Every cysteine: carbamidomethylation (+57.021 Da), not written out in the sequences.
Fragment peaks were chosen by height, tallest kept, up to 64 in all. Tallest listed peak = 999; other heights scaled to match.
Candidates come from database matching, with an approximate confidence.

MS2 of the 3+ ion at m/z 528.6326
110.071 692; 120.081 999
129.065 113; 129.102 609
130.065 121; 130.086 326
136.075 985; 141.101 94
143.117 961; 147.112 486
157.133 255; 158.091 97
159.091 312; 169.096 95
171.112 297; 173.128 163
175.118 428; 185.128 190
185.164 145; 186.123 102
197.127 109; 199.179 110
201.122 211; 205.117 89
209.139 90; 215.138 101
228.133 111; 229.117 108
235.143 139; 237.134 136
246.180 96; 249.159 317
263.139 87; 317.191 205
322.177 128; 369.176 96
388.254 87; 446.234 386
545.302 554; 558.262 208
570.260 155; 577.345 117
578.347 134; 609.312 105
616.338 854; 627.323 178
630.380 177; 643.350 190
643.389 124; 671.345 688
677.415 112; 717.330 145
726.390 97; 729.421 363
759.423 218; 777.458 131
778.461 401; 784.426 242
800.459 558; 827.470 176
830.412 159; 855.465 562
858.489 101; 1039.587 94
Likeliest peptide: TREGNLLALAVEAAR - near certain, 99%
Chemical formula: C67H118N22O22 | Calculated mass: 1582.8791 Da | Error: -2.0 ppm | Backbone bonds with an ion: 9 of 14 | Precursor neutral mass: 1582.876 Da | Residues the ladder does not order: T1-N5
Assignments:
110.071 692 (n/a); 120.081 999 (n/a)
129.065 113 (n/a); 129.102 609 (n/a)
130.065 121 (n/a); 130.086 326 (n/a)
136.075 985 (n/a); 141.101 94 (n/a)
143.117 961 (n/a); 147.112 486 (n/a)
157.133 255 (n/a); 158.091 97 (y1-NH3)
159.091 312 (n/a); 169.096 95 (n/a)
171.112 297 (n/a); 173.128 163 (n/a)
175.118 428 (y1); 185.128 190 (n/a)
185.164 145 (n/a); 186.123 102 (n/a)
197.127 109 (n/a); 199.179 110 (n/a)
201.122 211 (n/a); 205.117 89 (n/a)
209.139 90 (n/a); 215.138 101 (n/a)
228.133 111 (n/a); 229.117 108 (n/a)
235.143 139 (n/a); 237.134 136 (n/a)
246.180 96 (n/a); 249.159 317 (n/a)
263.139 87 (n/a); 317.191 205 (y3)
322.177 128 (n/a); 369.176 96 (n/a)
388.254 87 (n/a); 446.234 386 (y4)
545.302 554 (y5); 558.262 208 (b5)
570.260 155 (n/a); 577.345 117 (n/a)
578.347 134 (n/a); 609.312 105 (n/a)
616.338 854 (y6); 627.323 178 (n/a)
630.380 177 (n/a); 643.350 190 (a6)
643.389 124 (n/a); 671.345 688 (b6)
677.415 112 (n/a); 717.330 145 (n/a)
726.390 97 (n/a); 729.421 363 (y7)
759.423 218 (n/a); 777.458 131 (n/a)
778.461 401 (n/a); 784.426 242 (b7)
800.459 558 (y8); 827.470 176 (a8)
830.412 159 (n/a); 855.465 562 (b8)
858.489 101 (n/a); 1039.587 94 (b10)

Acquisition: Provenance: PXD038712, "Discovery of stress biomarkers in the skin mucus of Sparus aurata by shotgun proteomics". Taxonomy: Sparus aurata. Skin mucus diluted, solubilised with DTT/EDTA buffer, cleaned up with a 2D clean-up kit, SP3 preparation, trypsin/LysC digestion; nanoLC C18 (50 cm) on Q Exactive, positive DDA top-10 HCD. The proteins were cleaved with trypsin. Spectra were acquired on Q Exactive.